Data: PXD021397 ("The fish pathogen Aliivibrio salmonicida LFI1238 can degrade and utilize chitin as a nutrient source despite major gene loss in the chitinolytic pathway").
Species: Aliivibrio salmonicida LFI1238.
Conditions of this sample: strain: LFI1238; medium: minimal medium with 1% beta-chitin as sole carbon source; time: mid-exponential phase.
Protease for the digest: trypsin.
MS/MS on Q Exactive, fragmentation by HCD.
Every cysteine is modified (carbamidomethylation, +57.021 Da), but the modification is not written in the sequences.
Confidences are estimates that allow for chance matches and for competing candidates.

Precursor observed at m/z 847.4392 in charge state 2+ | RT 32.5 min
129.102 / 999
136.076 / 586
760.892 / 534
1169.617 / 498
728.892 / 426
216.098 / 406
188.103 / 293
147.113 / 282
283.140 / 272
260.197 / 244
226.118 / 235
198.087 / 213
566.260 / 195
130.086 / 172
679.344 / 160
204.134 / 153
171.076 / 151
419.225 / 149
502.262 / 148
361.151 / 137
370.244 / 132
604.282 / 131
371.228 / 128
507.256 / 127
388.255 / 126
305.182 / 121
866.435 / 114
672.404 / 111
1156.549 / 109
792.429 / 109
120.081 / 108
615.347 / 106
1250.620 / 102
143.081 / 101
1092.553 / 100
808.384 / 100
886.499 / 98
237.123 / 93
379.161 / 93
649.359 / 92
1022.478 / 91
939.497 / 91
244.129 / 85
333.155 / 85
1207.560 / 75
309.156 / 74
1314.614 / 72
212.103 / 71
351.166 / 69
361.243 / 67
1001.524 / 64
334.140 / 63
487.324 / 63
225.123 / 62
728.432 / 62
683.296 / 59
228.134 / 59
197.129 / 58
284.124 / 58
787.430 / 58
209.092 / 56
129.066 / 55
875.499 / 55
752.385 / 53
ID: (pyro)-QLGDKPADVDNAVQLK
Conf.: confident
PTMs: cyclisation to pyroglutamate on the N-terminus; Elemental formula: C73H120N20O26; Monoisotopic mass: 1692.8683 Da; Source protein: Phosphoribosylformylglycinamidine synthase (purL, B6EH08); Protein positions: 852-867; Species: Aliivibrio salmonicida; Measured neutral mass: 1692.864 Da
What each peak is: [(129.102, "y1-H2O"), (130.086, "y1-NH3"), (147.113, "y1"), (197.129, "a2"), (225.123, "b2"), (260.197, "y2"), (284.124, "int PAD"), (370.244, "y3-H2O"), (371.228, "y3-NH3"), (379.161, "b4-H2O"), (388.255, "y3"), (487.324, "y4"), (507.256, "b5-H2O"), (604.282, "b12++"), (649.359, "y12++"), (672.404, "y6"), (787.430, "y7"), (808.384, "b8"), (886.499, "y8"), (1001.524, "y9"), (1022.478, "b10"), (1169.617, "y11"), (1207.560, "b12")]
Further peaks fit a co-eluting peptide: NTYGTGCFLLM(ox)NTGK (2+, m/z 846.89): y2 204.134, b2 216.098, y3 305.182, y4 419.225, y5 566.260, y6 679.344, y7 792.429, y8 939.497, y10 1156.549, y12 1314.614